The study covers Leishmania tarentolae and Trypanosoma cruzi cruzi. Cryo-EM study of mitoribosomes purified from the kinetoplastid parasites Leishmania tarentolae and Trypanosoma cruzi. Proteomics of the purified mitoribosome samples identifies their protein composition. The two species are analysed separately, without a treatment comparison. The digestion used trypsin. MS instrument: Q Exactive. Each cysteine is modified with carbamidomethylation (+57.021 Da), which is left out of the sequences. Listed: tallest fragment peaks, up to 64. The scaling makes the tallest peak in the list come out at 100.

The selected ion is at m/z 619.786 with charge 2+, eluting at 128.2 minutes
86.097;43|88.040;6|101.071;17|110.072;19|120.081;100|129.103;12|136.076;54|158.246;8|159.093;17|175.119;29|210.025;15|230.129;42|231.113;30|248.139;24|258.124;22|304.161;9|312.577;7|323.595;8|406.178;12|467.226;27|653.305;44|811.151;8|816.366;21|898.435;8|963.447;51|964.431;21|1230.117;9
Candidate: QFFYWYER 99%
Mods: none | Explained intensity: 64% | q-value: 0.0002 | Protein match: Uncharacterized protein (LtaPh_3535400, A0A640KU25) | Taxon: Leishmania tarentolae | Precursor neutral mass: 1237.557 Da | Residues the ladder does not order: Q1-F2
Identified fragments:
a1+ 101.071
imm F 120.081
imm Y 136.076
imm W 159.093
y1+ 175.119
a2+ 248.139
b2-H2O+ 258.124
y2+ 304.161
b3-NH3+ 406.178
y3+ 467.226
y4+ 653.305
y5+ 816.366
y6+ 963.447